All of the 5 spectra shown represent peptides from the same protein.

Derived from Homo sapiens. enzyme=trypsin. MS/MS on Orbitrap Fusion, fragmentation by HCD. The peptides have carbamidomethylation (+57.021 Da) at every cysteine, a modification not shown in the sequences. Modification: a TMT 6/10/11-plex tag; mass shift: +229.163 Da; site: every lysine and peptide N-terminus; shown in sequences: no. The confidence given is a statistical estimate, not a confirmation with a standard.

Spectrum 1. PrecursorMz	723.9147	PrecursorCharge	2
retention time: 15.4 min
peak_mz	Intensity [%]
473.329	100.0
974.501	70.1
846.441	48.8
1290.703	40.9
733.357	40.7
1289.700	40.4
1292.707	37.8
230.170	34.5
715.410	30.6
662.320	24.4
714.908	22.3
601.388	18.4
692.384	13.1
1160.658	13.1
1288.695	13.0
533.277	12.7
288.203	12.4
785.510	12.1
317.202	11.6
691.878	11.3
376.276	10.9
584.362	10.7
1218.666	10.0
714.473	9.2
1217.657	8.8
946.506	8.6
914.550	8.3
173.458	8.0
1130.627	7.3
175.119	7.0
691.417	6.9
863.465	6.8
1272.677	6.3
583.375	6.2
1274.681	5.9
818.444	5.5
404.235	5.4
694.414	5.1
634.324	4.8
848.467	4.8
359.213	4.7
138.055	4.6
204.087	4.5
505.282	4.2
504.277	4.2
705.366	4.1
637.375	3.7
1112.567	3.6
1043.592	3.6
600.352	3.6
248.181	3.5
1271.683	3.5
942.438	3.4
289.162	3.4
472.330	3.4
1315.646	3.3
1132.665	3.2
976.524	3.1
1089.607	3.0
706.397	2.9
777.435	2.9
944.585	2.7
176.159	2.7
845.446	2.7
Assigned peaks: 230.170: intact tag | 317.202: b1 | 376.276: y1 | 404.235: b2 | 473.329: y2 | 505.282: a3 | 533.277: b3 | 583.375: y3-H2O | 584.362: y3-NH3 | 601.388: y3 | 634.324: a4 | 662.320: b4 | 705.366: a5 | 714.473: y4 | 714.908: prec-H2O^2 | 715.410: prec-H2O^2+i | 733.357: b5 | 785.510: y5 | 818.444: a6 | 846.441: b6 | 914.550: y6 | 946.506: a7 | 974.501: b7 | 1043.592: y7 | 1130.627: y8
Proposed peptide: SSEEAIQPK
Chance of being right: 0.99
Competing matches: none in contention

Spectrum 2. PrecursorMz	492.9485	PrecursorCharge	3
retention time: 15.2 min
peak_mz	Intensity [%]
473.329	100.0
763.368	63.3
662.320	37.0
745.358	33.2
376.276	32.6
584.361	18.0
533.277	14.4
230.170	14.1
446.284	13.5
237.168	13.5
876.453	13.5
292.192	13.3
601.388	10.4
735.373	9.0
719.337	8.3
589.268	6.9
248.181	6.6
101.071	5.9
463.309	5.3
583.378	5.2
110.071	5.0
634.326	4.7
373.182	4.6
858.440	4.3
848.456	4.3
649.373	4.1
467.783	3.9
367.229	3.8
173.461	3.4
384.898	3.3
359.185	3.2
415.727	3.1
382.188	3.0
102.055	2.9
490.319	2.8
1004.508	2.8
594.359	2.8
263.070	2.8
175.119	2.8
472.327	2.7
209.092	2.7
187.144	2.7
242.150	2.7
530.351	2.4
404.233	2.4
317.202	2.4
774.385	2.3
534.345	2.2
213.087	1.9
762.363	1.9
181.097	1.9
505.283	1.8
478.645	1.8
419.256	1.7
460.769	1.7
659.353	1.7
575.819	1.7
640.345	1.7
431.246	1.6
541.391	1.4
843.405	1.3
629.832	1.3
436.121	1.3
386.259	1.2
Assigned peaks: 101.071: immonium Q | 102.055: immonium E | 230.170: intact tag | 237.168: y2^2 | 242.150: int IQ | 317.202: b1 | 376.276: y1 | 404.233: b2 | 473.329: y2 | 505.283: a3 | 533.277: b3 | 583.378: y3-H2O | 584.361: y3-NH3 | 601.388: y3 | 634.326: a4 | 662.320: b4 | 735.373: a5 | 745.358: b5-H2O | 763.368: b5 | 848.456: a6 | 858.440: b6-H2O | 876.453: b6 | 1004.508: b7
Proposed peptide: SSEETIQPK
Chance of being right: 0.99
Competing matches: none in contention

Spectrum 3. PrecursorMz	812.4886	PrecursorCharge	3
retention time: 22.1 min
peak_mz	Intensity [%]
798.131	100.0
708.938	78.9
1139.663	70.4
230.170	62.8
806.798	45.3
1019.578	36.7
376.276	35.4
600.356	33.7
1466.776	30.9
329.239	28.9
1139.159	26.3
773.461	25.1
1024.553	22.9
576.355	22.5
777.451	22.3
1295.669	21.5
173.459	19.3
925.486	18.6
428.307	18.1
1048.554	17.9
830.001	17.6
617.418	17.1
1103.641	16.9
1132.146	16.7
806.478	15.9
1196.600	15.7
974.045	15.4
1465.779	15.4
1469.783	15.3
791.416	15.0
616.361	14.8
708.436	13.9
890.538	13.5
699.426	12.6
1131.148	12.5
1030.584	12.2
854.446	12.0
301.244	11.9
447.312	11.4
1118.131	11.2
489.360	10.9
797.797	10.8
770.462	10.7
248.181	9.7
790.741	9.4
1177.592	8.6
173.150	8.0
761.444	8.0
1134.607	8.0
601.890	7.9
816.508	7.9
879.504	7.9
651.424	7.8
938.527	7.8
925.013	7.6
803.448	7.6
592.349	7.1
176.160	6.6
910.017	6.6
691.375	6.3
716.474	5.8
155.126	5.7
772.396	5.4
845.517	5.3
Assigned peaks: 230.170: intact tag | 376.276: y1 | 489.360: y2 | 601.890: b4^2 | 617.418: y4 | 651.424: b5^2 | 708.938: b6^2 | 716.474: b2 | 773.461: b7^2 | 777.451: y5 | 806.478: prec-H2O^3 | 830.001: b8^2 | 845.517: b3 | 890.538: y6 | 910.017: b9^2 | 925.013: y12^2 | 938.527: b10^2 | 974.045: b11^2 | 1019.578: y7 | 1030.584: b12^2 | 1134.607: y8
Proposed peptide: KEEKVDELCGALK
Chance of being right: 0.90
Competing matches: none in contention

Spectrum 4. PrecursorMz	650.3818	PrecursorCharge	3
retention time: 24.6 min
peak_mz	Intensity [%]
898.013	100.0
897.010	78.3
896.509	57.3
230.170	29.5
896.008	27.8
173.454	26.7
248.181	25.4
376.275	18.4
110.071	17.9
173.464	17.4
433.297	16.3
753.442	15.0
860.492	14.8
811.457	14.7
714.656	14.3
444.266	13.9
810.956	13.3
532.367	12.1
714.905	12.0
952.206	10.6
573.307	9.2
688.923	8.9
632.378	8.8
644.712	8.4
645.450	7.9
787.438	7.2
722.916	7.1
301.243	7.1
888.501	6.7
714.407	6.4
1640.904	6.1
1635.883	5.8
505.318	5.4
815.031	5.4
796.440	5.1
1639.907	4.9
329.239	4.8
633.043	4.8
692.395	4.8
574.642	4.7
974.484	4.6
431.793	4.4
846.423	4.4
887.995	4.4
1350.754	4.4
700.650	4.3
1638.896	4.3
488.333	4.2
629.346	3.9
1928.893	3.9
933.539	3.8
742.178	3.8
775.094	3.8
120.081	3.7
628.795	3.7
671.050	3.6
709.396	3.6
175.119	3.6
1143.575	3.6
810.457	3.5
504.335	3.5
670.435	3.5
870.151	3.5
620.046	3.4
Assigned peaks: 230.170: intact tag | 301.243: a1 | 329.239: b1 | 376.275: y1 | 431.793: y3^2 | 444.266: b2 | 488.333: y4^2 | 505.318: y2 | 573.307: b3 | 632.378: y7^2 | 644.712: prec-NH3^3 | 688.923: y8^2 | 714.407: b9-NH3^2 | 722.916: b9^2 | 753.442: y9^2 | 787.438: b10^2 | 810.956: y10^2 | 811.457: y10^2+i | 846.423: b5 | 974.484: b7
Proposed peptide: VDELCGALKEK
Chance of being right: 0.99
Competing matches: none in contention

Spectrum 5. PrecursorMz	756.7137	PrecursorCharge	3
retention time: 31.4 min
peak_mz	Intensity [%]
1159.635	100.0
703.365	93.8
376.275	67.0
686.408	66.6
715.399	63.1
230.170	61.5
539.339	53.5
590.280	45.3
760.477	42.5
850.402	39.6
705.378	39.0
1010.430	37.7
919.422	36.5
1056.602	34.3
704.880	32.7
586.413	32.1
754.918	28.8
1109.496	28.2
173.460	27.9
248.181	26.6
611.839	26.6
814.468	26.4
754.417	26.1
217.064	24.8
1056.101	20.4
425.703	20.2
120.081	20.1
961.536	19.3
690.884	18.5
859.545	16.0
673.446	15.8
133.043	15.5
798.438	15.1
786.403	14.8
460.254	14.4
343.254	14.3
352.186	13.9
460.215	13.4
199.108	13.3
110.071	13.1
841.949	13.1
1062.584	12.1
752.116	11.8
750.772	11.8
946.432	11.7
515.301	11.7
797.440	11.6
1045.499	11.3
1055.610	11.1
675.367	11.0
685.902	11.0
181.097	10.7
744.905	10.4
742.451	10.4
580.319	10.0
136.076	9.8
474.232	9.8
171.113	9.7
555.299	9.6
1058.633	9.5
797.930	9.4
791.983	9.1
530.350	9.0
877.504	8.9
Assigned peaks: 120.081: immonium F | 133.043: immonium C(cam) | 136.076: immonium Y | 171.113: int PT-CO | 181.097: int PT-H2O | 199.108: int PT | 230.170: intact tag | 376.275: y1 | 474.232: int PTFQ | 539.339: y2 | 580.319: y7^2 | 590.280: b3 | 675.367: a4 | 686.408: y3 | 703.365: b4 | 786.403: b5-CH4SO | 797.440: y4-NH3 | 814.468: y4 | 850.402: b5 | 946.432: b6-CH4SO | 961.536: y5 | 1010.430: b6 | 1045.499: b7-CH4SO | 1062.584: y6 | 1109.496: b7 | 1159.635: y7
Proposed peptide: ECAIM[Oxidation]CVPTFQFYK
Chance of being right: 0.99
Competing matches: none in contention

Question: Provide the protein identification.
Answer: Thioredoxin domain-containing protein 2 (TXNDC2, Q86VQ3).

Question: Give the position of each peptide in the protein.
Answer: SSEETIQPK (107-115), SSEEAIQPK (197-205), ECAIMCVPTFQFYK (516-529), KEEKVDELCGALK (530-542), VDELCGALKEK (534-544).

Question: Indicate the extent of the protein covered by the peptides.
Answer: 47 of 553 residues; coverage 8%.